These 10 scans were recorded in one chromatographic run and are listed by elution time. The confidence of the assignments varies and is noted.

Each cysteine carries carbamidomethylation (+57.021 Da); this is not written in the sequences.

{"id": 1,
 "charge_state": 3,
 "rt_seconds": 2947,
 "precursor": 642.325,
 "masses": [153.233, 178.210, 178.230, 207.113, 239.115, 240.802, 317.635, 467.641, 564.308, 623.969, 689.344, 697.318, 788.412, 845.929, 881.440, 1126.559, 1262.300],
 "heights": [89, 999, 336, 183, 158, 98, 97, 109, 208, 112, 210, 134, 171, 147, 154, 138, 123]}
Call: THLTEDTPK[GG]VNADIEK (fairly confident, 90%)
Modified residues: a diglycine remnant of ubiquitin on K9
Matched intensity: 25%
Cleavages seen: 5 of 15
Order not fixed by the main ion series: T1-H2, L3-D6, P8-K9, N11-K16
Matched peaks:
* 239.115 = b2
* 564.308 = y9++
* 689.344 = y6
* 697.318 = b6
* 788.412 = y7

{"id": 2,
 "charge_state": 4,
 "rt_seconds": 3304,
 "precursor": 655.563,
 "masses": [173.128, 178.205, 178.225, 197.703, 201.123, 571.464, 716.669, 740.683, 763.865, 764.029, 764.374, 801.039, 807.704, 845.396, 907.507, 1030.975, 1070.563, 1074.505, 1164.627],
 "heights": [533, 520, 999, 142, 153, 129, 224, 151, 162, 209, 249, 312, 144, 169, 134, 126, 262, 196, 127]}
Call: SLEAASEK[GG]YSEKEDKYEEEIK (fairly confident, 90%)
Modified residues: a diglycine remnant of ubiquitin on K8
Matched intensity: 36%
Cleavages seen: 6 of 20
Order not fixed by the main ion series: S1-L2, E7-K8, S10-K21
Matched peaks:
* 173.128 = a2
* 201.123 = b2
* 716.669 = y16+++
* 763.865 = y12++
* 764.029 = y18+++
* 845.396 = y13++
* 1030.975 = y15++
* 1074.505 = y16++

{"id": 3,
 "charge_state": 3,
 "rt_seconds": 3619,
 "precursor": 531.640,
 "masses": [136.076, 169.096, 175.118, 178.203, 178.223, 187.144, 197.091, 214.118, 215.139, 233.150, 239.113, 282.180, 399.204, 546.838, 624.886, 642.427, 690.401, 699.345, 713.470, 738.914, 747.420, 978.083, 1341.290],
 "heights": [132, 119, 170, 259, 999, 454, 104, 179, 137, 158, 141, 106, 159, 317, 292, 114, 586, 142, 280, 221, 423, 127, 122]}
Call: VNMGVHK[GG]ALQILR (confident, 99%)
Modified residues: a diglycine remnant of ubiquitin on K7
Matched intensity: 47%
Cleavages seen: 7 of 12
Order not fixed by the main ion series: G4-V5, H6-K7, L9-L12
Matched peaks:
* 175.118 = y1
* 197.091 = b2-NH3
* 214.118 = b2
* 546.838 = y8++
* 624.886 = y10++
* 642.427 = y5
* 690.401 = y11++
* 713.470 = y6
* 738.914 = y12-NH3++
* 747.420 = y12++

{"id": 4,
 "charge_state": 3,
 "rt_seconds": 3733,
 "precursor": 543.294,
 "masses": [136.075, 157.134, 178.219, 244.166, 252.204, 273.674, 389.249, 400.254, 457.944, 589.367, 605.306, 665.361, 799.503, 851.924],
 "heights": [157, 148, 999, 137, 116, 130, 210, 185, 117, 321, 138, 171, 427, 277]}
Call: STYNYSLPITVK[GG]K (leaning, 75%); or STYNYSLPITVKK[GG] (doubtful, 15%)
Positional isomers that this scan does not fully resolve.
Matched peaks, taking the likeliest candidate:
* 136.075 = immonium Y
* 389.249 = y2
* 400.254 = y6++
* 589.367 = y4
* 799.503 = y6

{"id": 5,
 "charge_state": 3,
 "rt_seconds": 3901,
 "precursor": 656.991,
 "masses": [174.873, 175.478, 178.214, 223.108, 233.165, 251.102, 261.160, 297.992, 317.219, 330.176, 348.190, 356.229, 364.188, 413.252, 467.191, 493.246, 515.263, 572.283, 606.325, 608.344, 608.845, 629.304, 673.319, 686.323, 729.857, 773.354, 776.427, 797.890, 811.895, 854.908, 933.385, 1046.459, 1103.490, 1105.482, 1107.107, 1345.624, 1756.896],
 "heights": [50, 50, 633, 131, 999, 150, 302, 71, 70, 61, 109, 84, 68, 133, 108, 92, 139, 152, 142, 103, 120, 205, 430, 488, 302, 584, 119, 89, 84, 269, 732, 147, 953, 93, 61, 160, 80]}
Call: FISYLK[GG]GICSGGGGGPER (confident, 99%)
Modified residues: a diglycine remnant of ubiquitin on K6
Matched intensity: 81%
Cleavages seen: 12 of 17
Order not fixed by the main ion series: F1-I2, G14-R18
Matched peaks:
* 223.108 = internal SY-CO
* 233.165 = a2
* 251.102 = internal SY
* 261.160 = b2
* 330.176 = b3-H2O
* 348.190 = b3
* 356.229 = internal LK[GG]
* 364.188 = internal ISY
* 413.252 = internal LK[GG]G
* 467.191 = y10++
* 493.246 = b4-H2O
* 515.263 = y5
* 572.283 = y6
* 606.325 = b5-H2O
* 629.304 = y7
* 673.319 = y13++
* 686.323 = y8
* 729.857 = y14++
* 773.354 = y9
* 854.908 = y16++
* 933.385 = y10
* 1046.459 = y11
* 1103.490 = y12
* 1345.624 = y13

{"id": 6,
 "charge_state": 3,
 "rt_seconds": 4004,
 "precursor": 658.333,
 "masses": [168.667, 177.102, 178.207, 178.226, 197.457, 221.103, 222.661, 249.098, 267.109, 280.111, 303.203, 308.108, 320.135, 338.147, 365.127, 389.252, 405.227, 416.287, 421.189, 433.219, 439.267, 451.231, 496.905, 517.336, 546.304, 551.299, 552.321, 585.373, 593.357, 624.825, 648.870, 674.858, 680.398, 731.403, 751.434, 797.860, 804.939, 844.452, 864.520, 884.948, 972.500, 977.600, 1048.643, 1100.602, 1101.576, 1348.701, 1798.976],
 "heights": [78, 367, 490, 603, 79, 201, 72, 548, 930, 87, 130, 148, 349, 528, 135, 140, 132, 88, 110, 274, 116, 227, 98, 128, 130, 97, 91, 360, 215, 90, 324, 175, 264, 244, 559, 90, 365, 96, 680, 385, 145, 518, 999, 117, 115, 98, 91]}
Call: GFCFITFKEEEPVK[GG]K (leaning, 80%); or GFCFITFKEEEPVKK[GG] (doubtful, 20%)
Positional isomers that this scan does not fully resolve.
Matched peaks, taking the likeliest candidate:
* 177.102 = a2
* 365.127 = b3
* 389.252 = y2
* 421.189 = internal CFI
* 439.267 = internal PVK[GG]
* 585.373 = y4
* 674.858 = y10++
* 731.403 = y11++
* 804.939 = y12++
* 884.948 = y13++
* 972.500 = y7
* 1100.602 = y8
* 1348.701 = y10
Further peaks fit a co-eluting peptide: EHALLAYTLGVK, 2+, precursor 657.87. Ions: b2 267.109, y3 303.203, b3 338.147, y4 416.287, b4 451.231, y5 517.336, y6 680.398, y7 751.434, y8 864.520, y9 977.600, y10 1048.643

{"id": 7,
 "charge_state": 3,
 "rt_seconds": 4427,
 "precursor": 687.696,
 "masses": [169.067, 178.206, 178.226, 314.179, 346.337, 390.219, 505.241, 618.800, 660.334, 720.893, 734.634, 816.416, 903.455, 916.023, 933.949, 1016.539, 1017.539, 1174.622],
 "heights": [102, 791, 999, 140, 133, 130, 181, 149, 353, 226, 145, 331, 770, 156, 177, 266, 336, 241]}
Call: NKFDVQK[GG]ALSGVLEQDR (fairly confident, 85%)
Modified residues: a diglycine remnant of ubiquitin on K7
Matched intensity: 42%
Cleavages seen: 6 of 16
Order not fixed by the main ion series: N1-F3, V5-A8, G11-V12, L13-R17
Matched peaks:
* 390.219 = b3
* 505.241 = b4
* 660.334 = y5
* 816.416 = y7
* 903.455 = y8
* 1016.539 = y9
* 1017.539 = y9 isotope

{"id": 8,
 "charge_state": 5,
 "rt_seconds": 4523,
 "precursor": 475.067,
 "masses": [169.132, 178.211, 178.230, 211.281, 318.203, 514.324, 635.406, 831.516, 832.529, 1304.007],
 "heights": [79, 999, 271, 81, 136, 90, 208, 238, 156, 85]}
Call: AALAHPFFQDVTK[GG]PVPHLRL (tentative, 60%)
Matched peaks:
* 318.203 = y5++
* 635.406 = y5
* 831.516 = y7

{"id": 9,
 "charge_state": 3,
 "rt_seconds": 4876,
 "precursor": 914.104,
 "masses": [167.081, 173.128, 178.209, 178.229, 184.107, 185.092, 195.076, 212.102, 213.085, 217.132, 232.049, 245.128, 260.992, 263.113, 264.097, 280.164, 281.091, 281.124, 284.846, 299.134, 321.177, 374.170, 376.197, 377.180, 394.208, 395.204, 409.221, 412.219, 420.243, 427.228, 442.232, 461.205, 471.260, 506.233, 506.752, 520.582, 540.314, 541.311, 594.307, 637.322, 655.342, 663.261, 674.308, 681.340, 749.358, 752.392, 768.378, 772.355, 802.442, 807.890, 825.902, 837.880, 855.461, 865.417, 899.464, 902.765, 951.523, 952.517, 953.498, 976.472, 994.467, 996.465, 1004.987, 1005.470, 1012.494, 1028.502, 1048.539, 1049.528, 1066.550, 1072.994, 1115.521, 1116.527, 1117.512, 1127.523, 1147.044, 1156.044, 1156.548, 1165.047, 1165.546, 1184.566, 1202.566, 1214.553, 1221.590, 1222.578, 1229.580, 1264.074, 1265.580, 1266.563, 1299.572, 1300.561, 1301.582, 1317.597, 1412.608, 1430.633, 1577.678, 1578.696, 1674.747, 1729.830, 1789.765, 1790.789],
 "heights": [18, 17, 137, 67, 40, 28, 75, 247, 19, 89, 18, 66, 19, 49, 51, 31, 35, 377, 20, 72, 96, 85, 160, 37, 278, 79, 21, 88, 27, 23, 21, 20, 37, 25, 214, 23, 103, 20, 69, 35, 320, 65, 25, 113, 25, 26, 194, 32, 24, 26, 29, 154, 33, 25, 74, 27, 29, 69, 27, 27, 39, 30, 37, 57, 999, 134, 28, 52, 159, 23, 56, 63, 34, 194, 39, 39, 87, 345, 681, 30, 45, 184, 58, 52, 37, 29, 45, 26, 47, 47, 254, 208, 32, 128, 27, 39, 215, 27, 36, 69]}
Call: NPSLPSK[GG]LDPFESSDPFSSSSVSSK (confident, 99%)
Modified residues: a diglycine remnant of ubiquitin on K7
Matched intensity: 74%
Cleavages seen: 19 of 24
Order not fixed by the main ion series: N1-P2, K7-L8, P16-F17, S23-K25
Matched peaks:
* 167.081 = internal PS-H2O
* 184.107 = a2
* 185.092 = internal PS
* 195.076 = b2-NH3
* 212.102 = b2
* 213.085 = internal DP
* 217.132 = internal PF-CO
* 245.128 = internal PF
* 281.124 = b3-H2O
* 299.134 = b3
* 321.177 = y3
* 374.170 = internal PFE
* 394.208 = b4-H2O
* 409.221 = internal PSK[GG]-H2O
* 412.219 = b4
* 420.243 = y4
* 427.228 = internal PSK[GG]
* 461.205 = internal PFES
* 506.752 = y10++
* 540.314 = internal LPSK[GG]
* 594.307 = y6
* 655.342 = internal PSK[GG]LD
* 663.261 = internal PFESSD
* 681.340 = y7
* 752.392 = internal PSK[GG]LDP
* 768.378 = y8
* 837.880 = y16++
* 951.523 = b8
* 994.467 = y10-H2O
* 1012.494 = y10
* 1048.539 = b9-H2O
* 1049.528 = b9-NH3
* 1066.550 = b9
* 1072.994 = y19++
* 1116.527 = y20++
* 1117.512 = b20++
* 1127.523 = y11
* 1156.044 = y21-H2O++
* 1156.548 = y21-NH3++
* 1165.047 = y21++
* 1165.546 = y21++ isotope
* 1214.553 = y12
* 1221.590 = y22++
* 1301.582 = y13
* 1412.608 = y14-H2O
* 1430.633 = y14
* 1577.678 = y15
* 1674.747 = y16
* 1789.765 = y17

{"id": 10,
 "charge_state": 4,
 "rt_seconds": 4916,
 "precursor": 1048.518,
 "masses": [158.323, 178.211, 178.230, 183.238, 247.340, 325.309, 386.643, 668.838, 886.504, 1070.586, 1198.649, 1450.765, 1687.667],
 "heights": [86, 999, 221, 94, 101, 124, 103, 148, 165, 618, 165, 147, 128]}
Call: GVHK[GG]EGSLGDELLPLGYSEPEQQEGASAGAPSPTLELASR (tentative, 60%)
Matched peaks:
* 668.838 = b12++
* 886.504 = y8
* 1070.586 = y10
* 1198.649 = y12

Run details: The sample was obtained from Homo sapiens. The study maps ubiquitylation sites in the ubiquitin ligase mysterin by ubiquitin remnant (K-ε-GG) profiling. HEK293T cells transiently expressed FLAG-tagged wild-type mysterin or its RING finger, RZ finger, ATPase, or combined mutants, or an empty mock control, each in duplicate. The sample: strain: HEK293T; material: cells; extract: K-ε-GG ubiquitin remnant peptide enrichment. Digestion: trypsin. Setup: Orbitrap Fusion Lumos, HCD.